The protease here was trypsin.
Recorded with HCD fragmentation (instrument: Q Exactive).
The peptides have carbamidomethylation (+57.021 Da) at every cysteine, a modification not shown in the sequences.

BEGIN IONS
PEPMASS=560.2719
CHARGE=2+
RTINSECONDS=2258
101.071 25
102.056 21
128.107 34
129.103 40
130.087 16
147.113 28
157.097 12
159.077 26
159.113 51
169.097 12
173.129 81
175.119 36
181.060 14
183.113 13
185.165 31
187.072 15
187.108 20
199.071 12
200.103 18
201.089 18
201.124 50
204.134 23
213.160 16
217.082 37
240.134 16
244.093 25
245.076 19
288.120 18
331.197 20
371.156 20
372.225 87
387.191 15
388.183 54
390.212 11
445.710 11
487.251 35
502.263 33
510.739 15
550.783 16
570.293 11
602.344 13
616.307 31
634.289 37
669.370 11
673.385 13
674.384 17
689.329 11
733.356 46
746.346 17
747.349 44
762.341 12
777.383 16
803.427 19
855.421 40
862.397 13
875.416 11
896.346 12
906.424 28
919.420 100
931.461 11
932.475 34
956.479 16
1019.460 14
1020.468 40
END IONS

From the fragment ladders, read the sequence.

The precursor ion (m/z 560.2719, charge 2+) has a neutral mass of 1118.529 Da.

y series, C-terminal end first, starting from the mass of water plus a proton (19.018):
y1 147.113: +128.095 = K
y2 204.134: +57.021 = G
y4 372.225: +168.091 = possibly A + P
y5 487.251: +115.026 = D
y6 634.289: +147.038 = M(+15.99)
y7 733.356: +99.067 = V
y8 862.397: +129.041 = E
y9 919.420: +57.023 = G
y10 1020.468: +101.048 = T
From the last y ion to the intact peptide (MH+): 99.07 = V

The b series is read from the N-terminus and starts from a proton (1.007):
b2 201.124: +200.117 = possibly L/I + S, or T + V
b 387.191: +186.067 = possibly W, or A + D, or E + G

Putting the steps together: VTGEVM[Oxidation]D[168.091]GK. This is not a full sequence.

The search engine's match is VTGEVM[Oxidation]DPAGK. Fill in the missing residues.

- PA: calculated 168.090, observed 168.091
Peptide mass: 1118.528 Da (calculated).

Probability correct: 0.99
Peak labels: y1+ at 147.113 | y2+ at 204.134 | y4+ at 372.225 | y5+ at 487.251 | y6+ at 634.289 | y7+ at 733.356 | y8+ at 862.397 | y9+ at 919.420 | y10+ at 1020.468 | y10++ at 510.739 | b2+ at 201.124 | b4+ at 387.191 | y1-H2O+ at 129.103 | y1-NH3+ at 130.087 | y2-NH3+ at 187.108 | y6-CH4SO+ at 570.293 | y9-CH4SO+ at 855.421 | b2-H2O+ at 183.113 | b3-H2O+ at 240.134 | a2+ at 173.129 | internal TGE at 288.120 | immonium E at 102.056